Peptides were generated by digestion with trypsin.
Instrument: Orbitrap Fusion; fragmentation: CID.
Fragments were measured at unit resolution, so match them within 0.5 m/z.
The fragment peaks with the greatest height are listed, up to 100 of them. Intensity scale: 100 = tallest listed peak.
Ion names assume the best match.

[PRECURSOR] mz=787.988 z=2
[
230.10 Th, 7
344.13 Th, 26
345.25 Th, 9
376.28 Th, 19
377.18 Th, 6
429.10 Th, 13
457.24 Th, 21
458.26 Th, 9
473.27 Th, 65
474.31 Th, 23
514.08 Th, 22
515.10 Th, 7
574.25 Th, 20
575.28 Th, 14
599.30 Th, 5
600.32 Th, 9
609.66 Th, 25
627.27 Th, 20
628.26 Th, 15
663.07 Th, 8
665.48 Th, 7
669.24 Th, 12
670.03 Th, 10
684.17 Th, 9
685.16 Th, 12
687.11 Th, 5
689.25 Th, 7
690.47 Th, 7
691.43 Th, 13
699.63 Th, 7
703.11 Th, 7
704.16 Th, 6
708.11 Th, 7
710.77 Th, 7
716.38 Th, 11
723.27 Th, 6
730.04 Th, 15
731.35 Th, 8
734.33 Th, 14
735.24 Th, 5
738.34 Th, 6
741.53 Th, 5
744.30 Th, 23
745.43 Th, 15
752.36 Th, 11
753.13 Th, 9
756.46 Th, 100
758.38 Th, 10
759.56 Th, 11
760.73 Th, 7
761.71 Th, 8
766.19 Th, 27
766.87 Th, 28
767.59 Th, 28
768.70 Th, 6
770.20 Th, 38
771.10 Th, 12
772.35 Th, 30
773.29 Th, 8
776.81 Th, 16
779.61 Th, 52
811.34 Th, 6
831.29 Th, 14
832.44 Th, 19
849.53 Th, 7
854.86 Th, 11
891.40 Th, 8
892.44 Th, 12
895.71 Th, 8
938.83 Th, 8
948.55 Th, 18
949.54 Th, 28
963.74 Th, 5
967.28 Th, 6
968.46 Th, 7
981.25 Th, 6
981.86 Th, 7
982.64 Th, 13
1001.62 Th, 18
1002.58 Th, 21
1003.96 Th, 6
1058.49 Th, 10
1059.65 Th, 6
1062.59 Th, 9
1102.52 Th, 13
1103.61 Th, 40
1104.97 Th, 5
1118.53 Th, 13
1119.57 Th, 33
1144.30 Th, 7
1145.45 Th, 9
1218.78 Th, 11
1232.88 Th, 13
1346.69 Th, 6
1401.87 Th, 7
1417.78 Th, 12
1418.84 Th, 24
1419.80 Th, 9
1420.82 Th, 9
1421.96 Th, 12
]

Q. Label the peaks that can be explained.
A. 376.28 [y1 +K[+229.1629]]; 473.27 [y2 +P]; 574.25 [y3 +T]; 744.30 [y4 +K[+42.0106]]; 891.40 [y5 +F]; 948.55 [y6 +G]; 1118.53 [y8 +GL]; 344.13 [b1 +[+229.1629]-N]; 457.24 [b2 +I]; 514.08 [b3 +G]; 627.27 [b4 +L]; 684.17 [b5 +G]; 831.29 [b6 +F]; 1001.62 [b7 +K[+42.0106]]; 1102.52 [b8 +T]; 429.10 [a2]; 599.30 [a4]; 377.18 [y1 iso1]; 474.31 [y2 iso1]; 515.10 [b3 iso1]

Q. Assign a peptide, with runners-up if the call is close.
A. [+229.1629]-NIGLGFK[+42.0106]TPK[+229.1629]
Chance of being right: 99%
Also possible: none